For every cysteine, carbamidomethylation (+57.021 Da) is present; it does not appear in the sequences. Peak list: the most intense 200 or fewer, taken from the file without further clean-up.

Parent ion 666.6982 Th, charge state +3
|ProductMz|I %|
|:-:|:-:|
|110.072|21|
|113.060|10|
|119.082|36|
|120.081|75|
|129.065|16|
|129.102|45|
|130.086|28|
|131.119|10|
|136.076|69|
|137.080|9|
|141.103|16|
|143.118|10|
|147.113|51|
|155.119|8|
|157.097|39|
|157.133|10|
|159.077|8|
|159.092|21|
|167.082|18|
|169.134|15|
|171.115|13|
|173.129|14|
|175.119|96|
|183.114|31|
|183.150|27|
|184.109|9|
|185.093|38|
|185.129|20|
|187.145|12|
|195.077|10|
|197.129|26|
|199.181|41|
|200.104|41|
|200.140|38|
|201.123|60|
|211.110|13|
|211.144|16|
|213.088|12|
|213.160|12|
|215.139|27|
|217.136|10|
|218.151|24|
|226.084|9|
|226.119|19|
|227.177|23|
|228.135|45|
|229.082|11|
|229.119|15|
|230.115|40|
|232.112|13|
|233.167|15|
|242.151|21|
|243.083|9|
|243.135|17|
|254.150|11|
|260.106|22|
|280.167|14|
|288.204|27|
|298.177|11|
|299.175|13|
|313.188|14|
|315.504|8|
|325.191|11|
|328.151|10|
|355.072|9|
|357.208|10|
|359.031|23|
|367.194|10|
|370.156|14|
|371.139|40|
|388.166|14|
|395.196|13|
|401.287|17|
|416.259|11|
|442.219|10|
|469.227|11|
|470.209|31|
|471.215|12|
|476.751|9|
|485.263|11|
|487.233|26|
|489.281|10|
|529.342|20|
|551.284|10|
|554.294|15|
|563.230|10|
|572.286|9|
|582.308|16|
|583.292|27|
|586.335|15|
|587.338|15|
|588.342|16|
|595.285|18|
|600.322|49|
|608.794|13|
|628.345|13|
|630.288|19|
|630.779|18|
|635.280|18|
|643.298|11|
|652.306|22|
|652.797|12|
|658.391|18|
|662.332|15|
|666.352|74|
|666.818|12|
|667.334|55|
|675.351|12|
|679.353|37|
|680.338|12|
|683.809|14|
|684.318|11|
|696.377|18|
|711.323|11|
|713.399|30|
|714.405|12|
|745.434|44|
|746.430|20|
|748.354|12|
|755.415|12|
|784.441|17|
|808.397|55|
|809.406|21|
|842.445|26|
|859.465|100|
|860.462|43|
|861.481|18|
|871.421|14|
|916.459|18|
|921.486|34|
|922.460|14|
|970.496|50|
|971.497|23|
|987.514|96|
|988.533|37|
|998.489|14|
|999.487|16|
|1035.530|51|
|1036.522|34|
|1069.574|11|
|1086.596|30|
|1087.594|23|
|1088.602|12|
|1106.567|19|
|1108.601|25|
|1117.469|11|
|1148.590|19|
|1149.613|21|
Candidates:
#1 QMQVLLAQVQNSEQLLR [secure]
PTMs: none
Formula: C85H148N26O27S
Calculated mass: 1997.0728 Da
Error: -0.0 ppm
Intensity explained: 29%
Cleavages seen: 14 of 16
From protein: Rab GTPase-binding effector protein 2 (RABEP2, Q9H5N1)
Residues: 330-346
Observed mass: 1997.073 Da
Residues whose order the peaks leave open: Q1-M2, N11-S12
Assignments:
y1 175.119
a2 232.112
b2-NH3 243.083
b2 260.106
y2 288.204
internal-LAQ 313.188
b3-H2O 370.156
b3-NH3 371.139
b3 388.166
y3 401.287
b4-H2O 469.227
b4-NH3 470.209
b4-NH3+i 471.215
y8-H2O(2+) 485.263
b4 487.233
y4 529.342
b5-H2O 582.308
b5-NH3 583.292
b5 600.322
y5 658.391
b6-NH3 696.377
b6 713.399
b6+i 714.405
b7 784.441
y7-NH3 842.445
y7 859.465
y7+i 860.462
y15-NH3(2+) 861.481
y8-NH3 970.496
y8-NH3+i 971.497
y8 987.514
y9-NH3 1069.574
y9 1086.596
y9+i 1087.594
y9+2i 1088.602

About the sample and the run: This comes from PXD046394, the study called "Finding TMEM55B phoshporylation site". Species of origin: Homo sapiens. Proteolysis was carried out with trypsin. The measurements used Orbitrap Fusion Lumos as the mass spectrometer and HCD for fragmentation.